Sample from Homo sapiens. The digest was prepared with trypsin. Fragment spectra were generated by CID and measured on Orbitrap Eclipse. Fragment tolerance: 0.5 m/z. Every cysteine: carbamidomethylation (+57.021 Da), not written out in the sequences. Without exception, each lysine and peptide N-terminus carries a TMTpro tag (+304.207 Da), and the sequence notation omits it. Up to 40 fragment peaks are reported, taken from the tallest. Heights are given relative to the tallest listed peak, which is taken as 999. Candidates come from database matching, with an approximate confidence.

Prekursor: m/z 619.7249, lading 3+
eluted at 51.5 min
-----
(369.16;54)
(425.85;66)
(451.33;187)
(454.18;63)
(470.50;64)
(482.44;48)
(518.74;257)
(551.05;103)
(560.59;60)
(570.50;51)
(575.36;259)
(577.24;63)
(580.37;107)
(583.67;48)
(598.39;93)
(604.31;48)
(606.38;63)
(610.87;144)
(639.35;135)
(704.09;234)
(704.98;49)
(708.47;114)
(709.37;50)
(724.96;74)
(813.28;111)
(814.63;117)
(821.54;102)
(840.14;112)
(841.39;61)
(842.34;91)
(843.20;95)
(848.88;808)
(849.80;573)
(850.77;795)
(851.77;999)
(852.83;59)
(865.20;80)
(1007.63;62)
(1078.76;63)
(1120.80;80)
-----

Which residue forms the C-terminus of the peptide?
It is lysine (K).

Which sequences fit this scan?
* KLGELQEK [very strong]

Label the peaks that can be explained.
* 425.85 = b2^2
* 451.33 = y1
* 518.74 = b4^2
* 575.36 = b5^2
* 580.37 = y2
* 639.35 = b6^2
* 704.09 = b7^2
* 708.47 = y3
* 709.37 = y3 iso1
* 821.54 = y4
* 850.77 = b2
* 1007.63 = y6
* 1120.80 = y7

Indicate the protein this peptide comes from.
Golgin subfamily A member 2 (GOLGA2, Q08379), residues 583 to 590.

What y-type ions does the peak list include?
y1, y2, y3, y4, y6 and y7.

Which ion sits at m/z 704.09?
The ion b7^2 accounts for m/z 704.09: the first 7 residues (KLGELQE), charge 2+.